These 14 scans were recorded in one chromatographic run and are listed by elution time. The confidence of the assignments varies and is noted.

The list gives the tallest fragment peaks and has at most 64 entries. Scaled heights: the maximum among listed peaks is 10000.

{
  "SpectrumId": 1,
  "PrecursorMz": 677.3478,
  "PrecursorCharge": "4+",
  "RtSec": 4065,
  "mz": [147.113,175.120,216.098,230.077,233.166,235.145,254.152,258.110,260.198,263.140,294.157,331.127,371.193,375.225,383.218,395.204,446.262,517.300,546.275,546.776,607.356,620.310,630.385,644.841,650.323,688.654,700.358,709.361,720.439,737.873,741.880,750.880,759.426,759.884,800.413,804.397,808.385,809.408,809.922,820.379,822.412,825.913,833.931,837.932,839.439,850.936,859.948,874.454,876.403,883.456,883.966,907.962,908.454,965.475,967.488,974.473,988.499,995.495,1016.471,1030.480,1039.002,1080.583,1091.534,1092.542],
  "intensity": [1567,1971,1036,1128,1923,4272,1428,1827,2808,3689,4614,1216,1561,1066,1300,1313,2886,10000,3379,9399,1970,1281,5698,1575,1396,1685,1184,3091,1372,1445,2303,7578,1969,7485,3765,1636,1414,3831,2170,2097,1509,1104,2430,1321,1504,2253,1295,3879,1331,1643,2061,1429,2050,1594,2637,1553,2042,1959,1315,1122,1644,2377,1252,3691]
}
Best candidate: VH(+57.02)TVLISTQHDETVTNDEIAADLK (leaning, 70%)
Measured neutral mass: 2705.362 Da
Annotation: y5 = 517.300 | b13-H2O 2+ = 750.880 | b13 2+ = 759.884 | y6 = 630.385 | b2 = 294.157 | y8 = 874.454 | b14-H2O 2+ = 800.413 | b12 2+ = 709.361 | y4 = 446.262 | y2 = 260.198 | b15-H2O 2+ = 850.936 | b16-NH3 2+ = 908.454 | y9 = 988.499 | b5 = 607.356 | y7 = 759.426 | int(AAD) = 258.110 | b18 2+ = 1039.002 | b17-H2O 2+ = 965.475 | b11 2+ = 644.841 | y1 = 147.113 | int(IAAD) = 371.193 | b17 2+ = 974.473 | b16-H2O 2+ = 907.962 | b6 = 720.439 | b3 = 395.204 | b15 2+ = 859.948 | int(TND) = 331.127 | b12-H2O 2+ = 700.358 | int(ND) = 230.077 | b18-NH3 2+ = 1030.480 | y3 = 375.225 | int(TN) = 216.098

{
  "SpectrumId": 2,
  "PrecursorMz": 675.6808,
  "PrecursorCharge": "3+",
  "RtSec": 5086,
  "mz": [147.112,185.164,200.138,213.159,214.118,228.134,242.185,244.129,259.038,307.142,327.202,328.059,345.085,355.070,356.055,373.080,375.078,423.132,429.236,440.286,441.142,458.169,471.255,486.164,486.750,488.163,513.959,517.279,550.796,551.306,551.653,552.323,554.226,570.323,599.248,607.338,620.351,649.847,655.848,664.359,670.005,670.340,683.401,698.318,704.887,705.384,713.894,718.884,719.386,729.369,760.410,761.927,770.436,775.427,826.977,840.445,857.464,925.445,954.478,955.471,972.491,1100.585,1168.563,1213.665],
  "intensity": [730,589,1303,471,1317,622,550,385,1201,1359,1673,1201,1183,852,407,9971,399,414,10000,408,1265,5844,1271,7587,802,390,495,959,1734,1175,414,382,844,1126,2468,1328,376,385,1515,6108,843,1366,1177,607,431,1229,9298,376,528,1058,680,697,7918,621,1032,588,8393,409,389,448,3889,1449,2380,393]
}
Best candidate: C(+39.99)DNLLVNLKDPSRPIC(+57.02)K (leaning, 75%)
Measured neutral mass: 2024.021 Da
Annotation: y7 2+ = 429.236 | b3 = 373.080 | y12 2+ = 713.894 | y7 = 857.464 | y13 2+ = 770.436 | b4 = 486.164 | y11 2+ = 664.359 | a4 = 458.169 | y8 = 972.491 | b5 = 599.248 | b10 = 1168.563 | y9 2+ = 550.796 | int(LVN) = 327.202 | y11-NH3 2+ = 655.848 | y9 = 1100.585 | parent-NH3 3+ isotope = 670.340 | y2 = 307.142 | y10 2+ = 607.338 | int(VN) = 214.118 | int(NL-CO) = 200.138 | int(NLKD) = 471.255 | y12-NH3 2+ = 705.384 | b2 = 259.038 | a3 = 345.085 | y14 2+ = 826.977 | y4 = 517.279 | b3-H2O = 355.070 | parent-NH3 3+ = 670.005 | y8 2+ = 486.750 | y1 = 147.112 | y13-NH3 2+ = 761.927 | y6 = 760.410 | int(NL) = 228.134 | b6 = 698.318 | int(LV-CO) = 185.164 | y7-NH3 = 840.445 | int(LK) = 242.185 | int(LV) = 213.159 | y8-NH3 = 955.471 | y12-H2O 2+ = 704.887 | y14 3+ = 551.653 | b8 = 925.445 | int(NLLV) = 440.286 | b3-NH3 = 356.055 | y10 = 1213.665 | y8-H2O = 954.478 | int(KD) = 244.129

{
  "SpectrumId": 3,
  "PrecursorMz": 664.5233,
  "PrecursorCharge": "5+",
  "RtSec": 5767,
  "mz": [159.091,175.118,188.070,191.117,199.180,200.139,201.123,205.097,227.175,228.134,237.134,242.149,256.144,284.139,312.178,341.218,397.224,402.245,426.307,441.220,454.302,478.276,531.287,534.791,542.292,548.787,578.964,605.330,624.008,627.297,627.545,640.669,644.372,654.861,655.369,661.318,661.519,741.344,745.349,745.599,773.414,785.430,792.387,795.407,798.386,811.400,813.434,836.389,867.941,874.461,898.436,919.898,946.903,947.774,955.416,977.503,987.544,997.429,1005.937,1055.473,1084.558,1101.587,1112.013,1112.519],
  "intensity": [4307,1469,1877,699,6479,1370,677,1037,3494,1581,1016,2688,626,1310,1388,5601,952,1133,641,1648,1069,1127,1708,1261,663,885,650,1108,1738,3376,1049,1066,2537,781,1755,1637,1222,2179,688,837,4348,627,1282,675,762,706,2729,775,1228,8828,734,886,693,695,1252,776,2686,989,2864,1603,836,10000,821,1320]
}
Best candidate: IQVHPTHPWLVTADDSDH(+57.02)VSVWNWEHR (tentative, 55%); alternatively IQVHPTHPWLVTAD(+57.02)DSDHVSVWNWEHR (doubtful, 5%); alternatively IQVHPTHPWLVTADDSD(+57.02)HVSVWNWEHR (doubtful, 5%); alternatively IQVHPTHPWLVTADD(+57.02)SDHVSVWNWEHR (doubtful, 5%)
Measured neutral mass: 3317.580 Da
Annotation for the leading candidate: b3 = 341.218 | imm W = 159.091 | y4 = 627.297 | y16 2+ = 1005.937 | b7 = 813.434 | b2 = 242.149 | y5 = 741.344 | y3 = 441.220 | y17 2+ = 1055.473 | y1 = 175.118 | y2 = 312.178 | y18 2+ isotope = 1112.519 | y15 2+ = 955.416 | b4 = 478.276 | b10 2+ = 605.330 | y16-NH3 2+ = 997.429 | int(PWL) = 397.224 | y14 2+ = 919.898 | b9 2+ = 548.787 | y18 2+ = 1112.013 | b11 2+ = 654.861 | y23 3+ = 947.774 | y15-NH3 2+ = 946.903

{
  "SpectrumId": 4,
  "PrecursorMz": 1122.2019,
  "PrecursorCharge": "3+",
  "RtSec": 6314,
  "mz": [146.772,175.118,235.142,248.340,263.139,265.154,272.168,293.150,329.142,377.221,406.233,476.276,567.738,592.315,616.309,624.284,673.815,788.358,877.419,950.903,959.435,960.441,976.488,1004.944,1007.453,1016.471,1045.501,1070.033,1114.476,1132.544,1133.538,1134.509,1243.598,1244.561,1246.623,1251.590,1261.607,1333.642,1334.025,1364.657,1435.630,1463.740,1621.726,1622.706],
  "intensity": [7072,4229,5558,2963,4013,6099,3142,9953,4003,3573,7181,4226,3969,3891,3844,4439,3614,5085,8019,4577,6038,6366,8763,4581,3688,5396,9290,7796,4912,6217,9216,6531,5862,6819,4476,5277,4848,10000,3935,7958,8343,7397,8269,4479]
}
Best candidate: EAAGISHEDSHIVNDVENISGNVVASNETLDK via the M+1 peak (leaning, 75%); alternatively EAAGISHEDSHIVNDVEN(+0.98)ISGNVVASNETLDK (doubtful, 15%)
Measured neutral mass: 3363.584 Da (M+1 peak)
Annotation for the leading candidate: y13 = 1333.642 | y9 = 976.488 | b28-H2O 2+ = 1435.630 | y8 = 877.419 | b18 2+ = 959.435 | b15 2+ = 788.358 | b18-NH3 2+ = 950.903 | y12 = 1246.623 | b12 2+ = 624.284 | y4 = 476.276 | b4 = 329.142 | b11 2+ = 567.738 | b19-NH3 2+ = 1007.453 | b13 2+ = 673.815

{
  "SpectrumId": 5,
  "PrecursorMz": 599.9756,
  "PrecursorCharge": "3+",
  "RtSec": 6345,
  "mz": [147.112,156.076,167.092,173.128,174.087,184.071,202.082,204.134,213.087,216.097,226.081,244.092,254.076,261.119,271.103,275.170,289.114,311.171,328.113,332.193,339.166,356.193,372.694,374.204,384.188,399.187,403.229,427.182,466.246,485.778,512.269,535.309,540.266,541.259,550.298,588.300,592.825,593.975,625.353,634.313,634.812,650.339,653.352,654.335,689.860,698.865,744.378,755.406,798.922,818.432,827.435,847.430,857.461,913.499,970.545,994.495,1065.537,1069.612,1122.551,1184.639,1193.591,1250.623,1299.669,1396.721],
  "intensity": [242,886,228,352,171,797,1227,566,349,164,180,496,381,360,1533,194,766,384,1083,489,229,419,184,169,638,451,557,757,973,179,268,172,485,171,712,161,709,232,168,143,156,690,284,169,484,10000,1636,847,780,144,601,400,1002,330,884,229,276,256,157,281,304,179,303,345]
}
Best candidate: (+57.02)-SGSLKLYYREYFSK (tentative, 40%)
Measured neutral mass: 1796.905 Da
Annotation: y10 2+ = 698.865 | b3-H2O = 271.103 | b2 = 202.082 | y11 2+ = 755.406 | b2-H2O = 184.071 | y12 2+ = 798.922 | b3 = 289.114 | b4-H2O = 384.188 | y13 2+ = 827.435 | y10-H2O 2+ = 689.860 | a3 = 261.119 | y10 = 1396.721 | y1 = 147.112 | parent-H2O 3+ = 593.975 | y9-H2O = 1250.623 | a2 = 174.087 | y9 2+ = 634.812 | y13-H2O 2+ = 818.432

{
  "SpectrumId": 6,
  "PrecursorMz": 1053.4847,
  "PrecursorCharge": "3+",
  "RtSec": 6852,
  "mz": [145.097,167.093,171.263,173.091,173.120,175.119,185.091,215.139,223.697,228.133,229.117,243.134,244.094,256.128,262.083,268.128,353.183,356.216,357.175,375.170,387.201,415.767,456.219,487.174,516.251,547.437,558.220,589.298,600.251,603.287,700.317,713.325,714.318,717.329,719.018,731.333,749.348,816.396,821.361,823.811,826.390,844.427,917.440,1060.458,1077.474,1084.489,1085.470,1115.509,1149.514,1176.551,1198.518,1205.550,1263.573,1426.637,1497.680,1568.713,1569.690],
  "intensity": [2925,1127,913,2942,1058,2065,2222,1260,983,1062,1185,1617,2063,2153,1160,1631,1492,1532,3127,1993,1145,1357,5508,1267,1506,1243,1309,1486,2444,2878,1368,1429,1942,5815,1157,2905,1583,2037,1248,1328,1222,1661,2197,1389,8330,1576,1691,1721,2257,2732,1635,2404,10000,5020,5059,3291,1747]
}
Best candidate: TATTTC(+57.02)LLELQDNEAAYSVC(+57.02)TVNFH(+57.02)DK (leaning, 65%); alternatively TATTTC(+57.02)LLELQDNEAAYSVC(+57.02)TVNFHD(+57.02)K (doubtful, 5%)
Measured neutral mass: 3157.432 Da
Annotation for the leading candidate: y10 = 1263.573 | y8 = 1077.474 | y5 = 717.329 | y3 = 456.219 | y12 = 1497.680 | y11 = 1426.637 | y13 = 1568.713 | b4-H2O = 357.175 | b2 = 173.091 | a2 = 145.097 | b7-H2O = 731.333 | y4 = 603.287 | y9 = 1176.551 | y20 2+ = 1205.550 | y7 = 917.440 | b3-H2O = 256.128 | int(QD) = 244.094 | y6 = 816.396 | int(TC(+57.02)L) = 375.170 | b8-H2O = 844.427 | int(LE) = 243.134 | b7 = 749.348 | y18 2+ = 1084.489 | int(LLE) = 356.216 | int(C(+57.02)LLE) = 516.251 | y8-NH3 = 1060.458 | int(QDNE) = 487.174 | int(LE-CO) = 215.139 | int(TC(+57.02)) = 262.083

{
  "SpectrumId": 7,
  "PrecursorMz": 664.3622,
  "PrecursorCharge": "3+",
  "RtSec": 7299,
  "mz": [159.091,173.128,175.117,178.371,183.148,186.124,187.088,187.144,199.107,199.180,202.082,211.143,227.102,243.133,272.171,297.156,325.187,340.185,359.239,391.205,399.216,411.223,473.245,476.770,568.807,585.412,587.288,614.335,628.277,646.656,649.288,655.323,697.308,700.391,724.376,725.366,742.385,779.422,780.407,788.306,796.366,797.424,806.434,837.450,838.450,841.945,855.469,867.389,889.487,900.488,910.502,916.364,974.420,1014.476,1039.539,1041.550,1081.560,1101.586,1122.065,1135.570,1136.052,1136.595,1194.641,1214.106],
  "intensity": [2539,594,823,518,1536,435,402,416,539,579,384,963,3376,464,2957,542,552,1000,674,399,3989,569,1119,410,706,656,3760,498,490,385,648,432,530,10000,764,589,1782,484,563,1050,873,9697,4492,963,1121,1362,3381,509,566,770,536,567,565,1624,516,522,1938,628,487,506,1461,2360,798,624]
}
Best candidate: ELK(+57.02)WQIPEIPLNGSPGR (doubtful, 35%); alternatively (+57.02)-ELKWQIPEIPLNGSPGR (doubtful, 20%); alternatively E(+57.02)LKWQIPEIPLNGSPGR (doubtful, 15%)
Measured neutral mass: 1990.065 Da
Annotation for the leading candidate: y8 = 797.424 | y8 2+ = 399.216 | y6 = 587.288 | b6 = 855.469 | int(PE) = 227.102 | imm W = 159.091 | y11 = 1136.595 | b8 = 1081.560 | b5 = 742.385 | int(IP-CO) = 183.148 | b6-NH3 = 838.450 | y5 = 473.245 | int(IPE) = 340.185 | b6-H2O = 837.450 | int(IP) = 211.143 | y1 = 175.117 | b9 = 1194.641 | b5-H2O = 724.376 | y11 2+ = 568.807 | b5-NH3 = 725.366 | b3-NH3 = 411.223 | y8-NH3 = 780.407 | int(PLN) = 325.187 | int(PE-CO) = 199.107 | y9 = 910.502 | y10 = 1039.539 | b4 = 614.335 | y8-H2O = 779.422 | b2 = 243.133 | b7 2+ = 476.770

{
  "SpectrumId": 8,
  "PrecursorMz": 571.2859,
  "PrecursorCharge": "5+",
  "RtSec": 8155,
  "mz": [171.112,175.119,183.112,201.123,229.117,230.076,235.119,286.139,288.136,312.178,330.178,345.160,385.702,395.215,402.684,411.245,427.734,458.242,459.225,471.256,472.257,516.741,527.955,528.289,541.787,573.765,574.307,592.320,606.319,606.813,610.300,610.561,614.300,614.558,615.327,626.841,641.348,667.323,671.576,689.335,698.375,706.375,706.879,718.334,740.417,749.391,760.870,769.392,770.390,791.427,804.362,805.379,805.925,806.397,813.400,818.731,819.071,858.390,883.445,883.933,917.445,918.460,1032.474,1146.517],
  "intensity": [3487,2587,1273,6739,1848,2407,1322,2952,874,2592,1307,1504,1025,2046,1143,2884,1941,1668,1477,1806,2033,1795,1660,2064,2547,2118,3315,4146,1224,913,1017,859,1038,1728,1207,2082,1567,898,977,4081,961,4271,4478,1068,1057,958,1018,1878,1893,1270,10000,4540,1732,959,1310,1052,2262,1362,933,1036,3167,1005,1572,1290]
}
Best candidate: GLDIPHVAHVVNFD(-18.01)LPNDIDDYVHR (leaning, 80%)
Measured neutral mass: 2851.393 Da
Annotation: y6 = 804.362 | y5 = 689.335 | b2 = 171.112 | y4 = 574.307 | y7 = 917.445 | b3 = 286.139 | y3 = 411.245 | y2 = 312.178 | y1 = 175.119 | y21 3+ isotope = 819.071 | y9 2+ = 573.765 | b12 2+ = 626.841 | y8 2+ = 516.741 | y8 = 1032.474 | int(PHVAHV) = 641.348 | y7 2+ = 459.225 | y9 = 1146.517 | b6-H2O = 615.327 | y6 2+ = 402.684 | y12-H2O 2+ = 718.334 | y21 3+ = 818.731

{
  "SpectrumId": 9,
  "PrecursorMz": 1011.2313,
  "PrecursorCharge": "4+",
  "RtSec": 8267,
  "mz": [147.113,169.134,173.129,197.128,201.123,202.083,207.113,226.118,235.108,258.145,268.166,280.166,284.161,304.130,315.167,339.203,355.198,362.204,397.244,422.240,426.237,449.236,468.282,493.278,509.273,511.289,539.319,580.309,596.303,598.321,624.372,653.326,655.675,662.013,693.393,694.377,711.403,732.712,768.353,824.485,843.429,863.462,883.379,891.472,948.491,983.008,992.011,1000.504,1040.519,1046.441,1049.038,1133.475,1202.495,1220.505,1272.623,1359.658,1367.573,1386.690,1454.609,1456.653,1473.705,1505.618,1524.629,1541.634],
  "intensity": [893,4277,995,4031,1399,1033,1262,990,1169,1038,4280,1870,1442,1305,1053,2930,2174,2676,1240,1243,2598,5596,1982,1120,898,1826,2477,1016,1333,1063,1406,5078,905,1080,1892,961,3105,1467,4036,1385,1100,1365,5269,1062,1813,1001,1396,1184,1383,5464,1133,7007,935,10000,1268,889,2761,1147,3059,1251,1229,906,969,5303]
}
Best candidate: unassigned
Measured neutral mass: 4040.896 Da

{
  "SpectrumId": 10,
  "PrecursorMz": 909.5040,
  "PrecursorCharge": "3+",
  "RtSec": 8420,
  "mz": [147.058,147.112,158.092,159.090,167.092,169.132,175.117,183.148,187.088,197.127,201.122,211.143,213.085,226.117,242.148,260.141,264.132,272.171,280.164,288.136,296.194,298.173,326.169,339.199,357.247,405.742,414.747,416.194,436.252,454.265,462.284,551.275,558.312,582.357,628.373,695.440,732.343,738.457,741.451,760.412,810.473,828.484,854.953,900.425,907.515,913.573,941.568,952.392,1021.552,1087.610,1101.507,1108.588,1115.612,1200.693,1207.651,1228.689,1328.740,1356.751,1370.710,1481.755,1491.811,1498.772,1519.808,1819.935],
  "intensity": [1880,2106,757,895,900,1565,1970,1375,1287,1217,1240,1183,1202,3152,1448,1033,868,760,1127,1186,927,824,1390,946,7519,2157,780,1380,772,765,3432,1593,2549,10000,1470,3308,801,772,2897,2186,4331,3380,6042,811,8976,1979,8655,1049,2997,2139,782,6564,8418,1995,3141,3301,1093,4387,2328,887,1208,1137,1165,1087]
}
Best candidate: not identified
Measured neutral mass: 2725.490 Da

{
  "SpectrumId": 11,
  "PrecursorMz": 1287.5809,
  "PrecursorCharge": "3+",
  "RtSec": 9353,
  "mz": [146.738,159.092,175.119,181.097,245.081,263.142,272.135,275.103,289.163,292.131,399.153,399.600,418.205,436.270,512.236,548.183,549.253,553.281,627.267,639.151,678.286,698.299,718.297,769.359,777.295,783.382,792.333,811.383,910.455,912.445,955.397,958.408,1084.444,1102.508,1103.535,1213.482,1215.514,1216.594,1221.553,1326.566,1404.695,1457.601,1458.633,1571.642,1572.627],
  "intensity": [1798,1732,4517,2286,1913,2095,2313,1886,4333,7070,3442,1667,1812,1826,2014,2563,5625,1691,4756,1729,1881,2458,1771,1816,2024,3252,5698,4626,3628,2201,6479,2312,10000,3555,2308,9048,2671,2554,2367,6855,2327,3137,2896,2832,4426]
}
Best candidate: YQLPGEDLDALVSVSSEEDLQNMLEEYNEMENR via the M+1 peak (fairly confident, 85%)
Theoretical neutral mass: 3858.7088 Da; Share of listed intensity explained: 58%; Measured neutral mass: 3859.721 Da (M+1 peak)
Annotation: y8 = 1084.444 | y9 = 1213.482 | b2 = 292.131 | y10 = 1326.566 | y7 = 955.397 | y6 = 792.333 | y4 = 549.253 | int(PGEDLD) = 627.267 | y1 = 175.119 | y2 = 289.163 | b10 = 1102.508 | int(PGED) = 399.153 | y11 = 1457.601 | y12 = 1571.642 | y2-NH3 = 272.135 | int(PGEDL) = 512.236 | b2-NH3 = 275.103 | y5 = 678.286 | y3 = 418.205

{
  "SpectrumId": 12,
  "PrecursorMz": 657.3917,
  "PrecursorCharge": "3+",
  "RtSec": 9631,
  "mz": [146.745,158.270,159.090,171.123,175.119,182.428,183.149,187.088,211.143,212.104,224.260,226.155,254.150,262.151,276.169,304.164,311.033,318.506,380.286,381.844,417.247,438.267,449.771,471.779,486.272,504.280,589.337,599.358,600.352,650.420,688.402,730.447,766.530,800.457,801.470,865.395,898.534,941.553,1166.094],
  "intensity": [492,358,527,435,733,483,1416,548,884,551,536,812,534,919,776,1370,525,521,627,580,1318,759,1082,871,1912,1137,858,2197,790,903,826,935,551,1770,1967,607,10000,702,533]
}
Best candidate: (+57.02)-VFLSILQTIPLVVVESR (leaning, 70%)
Measured neutral mass: 1969.153 Da
Annotation: y8 = 898.534 | b5-H2O = 599.358 | b4-H2O = 486.272 | int(IP-CO) = 183.149 | b2 = 304.164 | b3 = 417.247 | b4 = 504.280 | y8 2+ = 449.771 | b6 = 730.447 | y2 = 262.151 | int(IP) = 211.143 | y6 = 688.402 | a2 = 276.169 | y1 = 175.119 | b8-H2O = 941.553

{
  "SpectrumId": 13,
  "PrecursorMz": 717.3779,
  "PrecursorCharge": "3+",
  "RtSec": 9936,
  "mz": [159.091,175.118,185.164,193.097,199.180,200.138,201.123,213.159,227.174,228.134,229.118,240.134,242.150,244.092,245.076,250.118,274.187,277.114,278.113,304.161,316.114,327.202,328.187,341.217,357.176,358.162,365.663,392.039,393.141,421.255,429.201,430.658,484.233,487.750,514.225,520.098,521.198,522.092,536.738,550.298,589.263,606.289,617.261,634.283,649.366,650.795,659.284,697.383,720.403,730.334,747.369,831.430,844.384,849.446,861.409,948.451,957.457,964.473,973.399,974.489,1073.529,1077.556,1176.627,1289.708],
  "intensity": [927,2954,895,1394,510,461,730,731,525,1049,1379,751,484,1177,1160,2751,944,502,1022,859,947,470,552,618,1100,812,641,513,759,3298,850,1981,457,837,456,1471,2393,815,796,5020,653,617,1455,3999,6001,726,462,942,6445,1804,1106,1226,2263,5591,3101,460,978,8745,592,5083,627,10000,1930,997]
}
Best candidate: (+57.02)-GYDQLLNLVLDEAVEFVR (tentative, 40%); alternatively GYD(+57.02)QLLNLVLDEAVEFVR (doubtful, 5%)
Measured neutral mass: 2149.112 Da
Annotation for the leading candidate: y9 = 1077.556 | y8 = 964.473 | y6 = 720.403 | y5 = 649.366 | y7 = 849.446 | b8 = 974.489 | y4 = 550.298 | b5 = 634.283 | y3 = 421.255 | b7 = 861.409 | y1 = 175.118 | a2 = 250.118 | b4 = 521.198 | b7-NH3 = 844.384 | y10 = 1176.627 | b6-NH3 = 730.334 | b5-NH3 = 617.261 | int(LD) = 229.118 | y7-H2O = 831.430 | int(DQ) = 244.092 | int(DE) = 245.076 | b6 = 747.369 | int(DQL) = 357.176 | int(LN) = 228.134 | b2 = 278.113 | y11 = 1289.708 | int(DEA) = 316.114 | y2 = 274.187 | int(LV-CO) = 185.164 | int(LDEA) = 429.201 | int(LDE) = 358.162 | b3 = 393.141 | int(LV) = 213.159 | int(LD-CO) = 201.123 | int(LLN) = 341.217 | a5 = 606.289 | int(VLD) = 328.187 | int(LL) = 227.174 | int(LL-CO) = 199.180 | int(QL) = 242.150 | int(NLV) = 327.202 | int(LN-CO) = 200.138

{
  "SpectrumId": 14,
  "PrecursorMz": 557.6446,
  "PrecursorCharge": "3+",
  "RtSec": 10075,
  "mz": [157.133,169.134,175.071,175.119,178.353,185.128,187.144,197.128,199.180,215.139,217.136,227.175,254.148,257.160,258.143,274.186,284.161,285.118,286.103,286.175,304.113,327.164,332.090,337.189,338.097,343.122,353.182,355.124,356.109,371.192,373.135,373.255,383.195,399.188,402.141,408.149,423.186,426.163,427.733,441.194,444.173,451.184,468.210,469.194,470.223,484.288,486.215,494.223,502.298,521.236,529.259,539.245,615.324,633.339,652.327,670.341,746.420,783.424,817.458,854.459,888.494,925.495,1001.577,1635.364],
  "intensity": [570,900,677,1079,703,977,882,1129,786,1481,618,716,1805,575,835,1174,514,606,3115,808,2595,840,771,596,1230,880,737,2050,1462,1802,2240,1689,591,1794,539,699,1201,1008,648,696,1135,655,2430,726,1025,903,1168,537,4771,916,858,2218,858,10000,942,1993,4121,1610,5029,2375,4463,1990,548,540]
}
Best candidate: SDTIAS(-18.01)LLAALMEVVR (leaning, 75%); alternatively SD(-18.01)TIASLLAALMEVVR (doubtful, 5%)
Measured neutral mass: 1669.912 Da
Annotation for the leading candidate: y5 = 633.339 | y7 = 817.458 | y4 = 502.298 | y8 = 888.494 | y6 = 746.420 | b3-H2O = 286.103 | b3 = 304.113 | b9 = 854.459 | b6-H2O = 539.245 | b7 = 670.341 | b10 = 925.495 | int(IAS(-18.01)) = 254.148 | b4-H2O = 399.188 | y3 = 373.255 | b8 = 783.424 | int(TI) = 215.139 | y2 = 274.186 | int(TI-H2O) = 197.128 | y1 = 175.119 | b5-H2O = 470.223 | int(IA) = 185.128 | b7-H2O = 652.327 | y4-H2O = 484.288 | int(TI-CO) = 187.144 | y5-H2O = 615.324 | int(TIA) = 286.175 | int(LL-CO) = 199.180 | int(LL) = 227.175 | a2 = 175.071 | y2-NH3 = 257.160 | int(IA-CO) = 157.133 | y9 = 1001.577

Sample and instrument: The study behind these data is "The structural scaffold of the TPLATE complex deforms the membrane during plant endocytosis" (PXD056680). Sample origin: Arabidopsis thaliana. Purified TPLATE complex crosslinked with DSSO in solution, reduced, alkylated, Trypsin/LysC digested; nanoLC on 50 cm μPAC C18 column, Orbitrap Fusion Lumos data-dependent acquisition with stepped HCD. Proteins were digested with trypsin.